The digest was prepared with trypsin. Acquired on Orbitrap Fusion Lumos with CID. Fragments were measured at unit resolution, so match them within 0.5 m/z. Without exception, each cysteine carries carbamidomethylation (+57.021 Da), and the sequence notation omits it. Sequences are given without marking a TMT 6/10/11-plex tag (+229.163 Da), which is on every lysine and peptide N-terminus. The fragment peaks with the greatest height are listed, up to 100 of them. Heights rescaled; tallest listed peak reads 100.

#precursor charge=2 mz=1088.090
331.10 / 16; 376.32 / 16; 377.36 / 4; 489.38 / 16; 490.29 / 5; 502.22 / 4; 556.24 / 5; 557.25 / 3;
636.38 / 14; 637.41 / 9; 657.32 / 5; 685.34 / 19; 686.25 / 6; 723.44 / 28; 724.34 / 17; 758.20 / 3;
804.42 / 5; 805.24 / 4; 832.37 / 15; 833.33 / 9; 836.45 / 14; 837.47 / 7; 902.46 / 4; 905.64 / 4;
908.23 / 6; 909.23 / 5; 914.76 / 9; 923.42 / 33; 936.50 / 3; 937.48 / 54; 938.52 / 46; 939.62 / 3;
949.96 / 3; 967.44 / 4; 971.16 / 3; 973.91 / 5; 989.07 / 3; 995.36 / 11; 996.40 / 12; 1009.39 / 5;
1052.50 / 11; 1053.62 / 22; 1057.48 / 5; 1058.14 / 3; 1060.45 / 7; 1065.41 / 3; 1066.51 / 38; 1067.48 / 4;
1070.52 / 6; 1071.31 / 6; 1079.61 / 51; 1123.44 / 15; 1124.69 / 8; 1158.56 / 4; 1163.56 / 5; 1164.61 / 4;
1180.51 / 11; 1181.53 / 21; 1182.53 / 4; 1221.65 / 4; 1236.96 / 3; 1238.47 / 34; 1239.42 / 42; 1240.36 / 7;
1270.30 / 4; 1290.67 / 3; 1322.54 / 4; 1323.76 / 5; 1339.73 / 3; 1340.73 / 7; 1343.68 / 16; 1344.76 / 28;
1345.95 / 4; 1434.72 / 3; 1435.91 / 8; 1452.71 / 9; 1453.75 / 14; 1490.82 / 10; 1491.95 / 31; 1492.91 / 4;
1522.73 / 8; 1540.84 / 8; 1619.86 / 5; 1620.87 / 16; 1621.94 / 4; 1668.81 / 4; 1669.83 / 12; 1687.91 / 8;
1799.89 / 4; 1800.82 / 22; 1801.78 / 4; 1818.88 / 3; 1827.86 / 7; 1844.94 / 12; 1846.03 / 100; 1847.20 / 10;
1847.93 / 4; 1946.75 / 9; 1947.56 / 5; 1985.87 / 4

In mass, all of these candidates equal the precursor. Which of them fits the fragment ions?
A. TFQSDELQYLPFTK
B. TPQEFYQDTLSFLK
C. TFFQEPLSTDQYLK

B
Compare the matched b and y ions: 7 for A, 23 for B and 7 for C.

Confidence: almost certain
Ions assigned: 331.10 b1+, 376.32 y1+, 377.36 y1+ M+1, 489.38 y2+, 490.29 y2+ M+1, 556.24 b3+, 636.38 y3+, 657.32 a4+, 685.34 b4+, 686.25 b4+ M+1, 723.44 y4+, 724.34 y4+ M+1, 804.42 a5+, 832.37 b5+, 833.33 b5+ M+1, 836.45 y5+, 837.47 y5+ M+1, 923.42 y13++, 937.48 y6+, 967.44 a6+, 995.36 b6+, 1052.50 y7+, 1123.44 b7+, 1163.56 y8-NH3+, 1164.61 y8-NH3+ M+1, 1180.51 y8+, 1221.65 b8-NH3+, 1238.47 b8+, 1322.54 b9-NH3+, 1339.73 b9+, 1343.68 y9+, 1434.72 b10-H2O+, 1452.71 b10+, 1490.82 y10+, 1522.73 b11-NH3+, 1619.86 y11+, 1668.81 b12-H2O+, 1669.83 b12-NH3+, 1799.89 b13+, 1827.86 y13-NH3+, 1844.94 y13+